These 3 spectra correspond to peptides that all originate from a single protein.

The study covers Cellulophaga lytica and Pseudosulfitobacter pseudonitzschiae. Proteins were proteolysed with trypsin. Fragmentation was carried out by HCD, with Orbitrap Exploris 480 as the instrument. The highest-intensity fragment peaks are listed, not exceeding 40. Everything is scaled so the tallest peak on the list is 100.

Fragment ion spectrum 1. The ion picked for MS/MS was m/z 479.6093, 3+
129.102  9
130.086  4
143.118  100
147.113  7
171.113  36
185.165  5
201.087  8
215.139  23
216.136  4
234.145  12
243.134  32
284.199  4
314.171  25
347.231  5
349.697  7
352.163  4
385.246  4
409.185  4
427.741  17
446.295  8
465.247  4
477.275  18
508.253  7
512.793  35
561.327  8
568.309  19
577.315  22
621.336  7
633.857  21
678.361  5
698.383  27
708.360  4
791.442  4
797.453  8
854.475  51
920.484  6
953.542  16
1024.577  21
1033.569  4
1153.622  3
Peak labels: 147.113 = y1, 234.145 = y2, 347.231 = y3, 446.295 = y4, 561.327 = y5, 698.383 = y6, 349.697 = y6++, 797.453 = y7, 854.475 = y8, 427.741 = y8++, 953.542 = y9, 477.275 = y9++, 1024.577 = y10, 512.793 = y10++, 1153.622 = y11, 577.315 = y11++, 633.857 = y12++, 171.113 = b2, 284.199 = b3, 129.102 = y1-H2O, 130.086 = y1-NH3, 216.136 = y2-H2O, 215.139 = y4-NH3++, 568.309 = y11-H2O++, 143.118 = a2, 201.087 = internal EA, 243.134 = internal LE, 314.171 = internal LEA, 352.163 = internal VHD, 409.185 = internal GVHD, 465.247 = internal HDVL
First choice: AVLEAVGVHDVLSK - 0.99

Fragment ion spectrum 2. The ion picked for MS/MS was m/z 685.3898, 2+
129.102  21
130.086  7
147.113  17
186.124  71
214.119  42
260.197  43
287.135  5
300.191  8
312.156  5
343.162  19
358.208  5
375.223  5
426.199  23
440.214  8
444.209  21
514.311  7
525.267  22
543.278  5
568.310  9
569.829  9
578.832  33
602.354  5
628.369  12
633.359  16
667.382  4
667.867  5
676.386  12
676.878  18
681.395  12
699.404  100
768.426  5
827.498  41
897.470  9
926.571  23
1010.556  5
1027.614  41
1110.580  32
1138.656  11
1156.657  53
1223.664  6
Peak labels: 147.113 = y1, 260.197 = y2, 375.223 = y3, 602.354 = y6, 699.404 = y7, 827.498 = y8, 926.571 = y9, 1027.614 = y10, 514.311 = y10++, 1156.657 = y11, 578.832 = y11++, 628.369 = y12++, 214.119 = b2, 343.162 = b3, 444.209 = b4, 543.278 = b5, 768.426 = b7, 1110.580 = b11, 1223.664 = b12, 129.102 = y1-H2O, 130.086 = y1-NH3, 681.395 = y7-H2O, 1138.656 = y11-H2O, 569.829 = y11-H2O++, 426.199 = b4-H2O, 525.267 = b5-H2O, 186.124 = a2, 676.386 = parent-H2O++, 676.878 = parent-NH3++, 440.214 = internal PGGLD
First choice: NVETVKPGGLDLK - 0.99

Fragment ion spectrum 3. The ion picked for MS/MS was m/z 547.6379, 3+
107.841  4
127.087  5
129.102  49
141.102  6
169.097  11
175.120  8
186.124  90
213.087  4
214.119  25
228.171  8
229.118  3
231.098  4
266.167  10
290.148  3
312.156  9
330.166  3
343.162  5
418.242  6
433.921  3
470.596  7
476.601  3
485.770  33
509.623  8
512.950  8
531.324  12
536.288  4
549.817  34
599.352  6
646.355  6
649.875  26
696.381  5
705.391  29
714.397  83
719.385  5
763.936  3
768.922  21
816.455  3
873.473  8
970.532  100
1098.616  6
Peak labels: 175.120 = y1, 290.148 = y2, 418.242 = y3, 531.324 = y4, 266.167 = y4++, 646.355 = y5, 816.455 = y7, 873.473 = y8, 970.532 = y9, 485.770 = y9++, 549.817 = y10++, 599.352 = y11++, 649.875 = y12++, 714.397 = y13++, 476.601 = y13+++, 763.936 = y14++, 509.623 = y14+++, 214.119 = b2, 343.162 = b3, 705.391 = y13-H2O++, 186.124 = a2, 213.087 = internal ET-H2O, 228.171 = internal VK, 229.118 = internal VE, 231.098 = internal ET, 312.156 = internal VET-H2O, 330.166 = internal VET
First choice: NVETVKPGGLDLKDR - 0.99

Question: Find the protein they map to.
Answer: Small ribosomal subunit protein uS5 (rpsE, F0RF09, Cellulophaga lytica).

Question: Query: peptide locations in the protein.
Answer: NVETVKPGGLDLK (7-19), NVETVKPGGLDLKDR (7-21), AVLEAVGVHDVLSK (120-133).

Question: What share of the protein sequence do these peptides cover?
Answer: 29 of the 174 residues, or 17%.